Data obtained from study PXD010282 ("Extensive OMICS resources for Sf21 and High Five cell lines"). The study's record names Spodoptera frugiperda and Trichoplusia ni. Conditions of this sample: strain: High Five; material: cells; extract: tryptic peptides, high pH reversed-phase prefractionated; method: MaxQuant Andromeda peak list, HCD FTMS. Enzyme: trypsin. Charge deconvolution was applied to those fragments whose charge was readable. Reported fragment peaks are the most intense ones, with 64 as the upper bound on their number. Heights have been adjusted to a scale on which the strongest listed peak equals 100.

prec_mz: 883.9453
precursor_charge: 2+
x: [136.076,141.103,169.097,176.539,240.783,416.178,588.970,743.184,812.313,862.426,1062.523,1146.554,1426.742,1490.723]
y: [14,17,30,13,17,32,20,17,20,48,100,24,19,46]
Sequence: YLPALM(+15.99)SLMVDDQVR (0.60)
Precursor neutral mass: 1765.876 Da
Interpreted peaks:
ion	m/z
y9	1062.52
y7	862.43
y13	1490.72
internal-PA	169.10
y13-CH4SO	1426.74
internal-PA-CO	141.10
imm. Y	136.08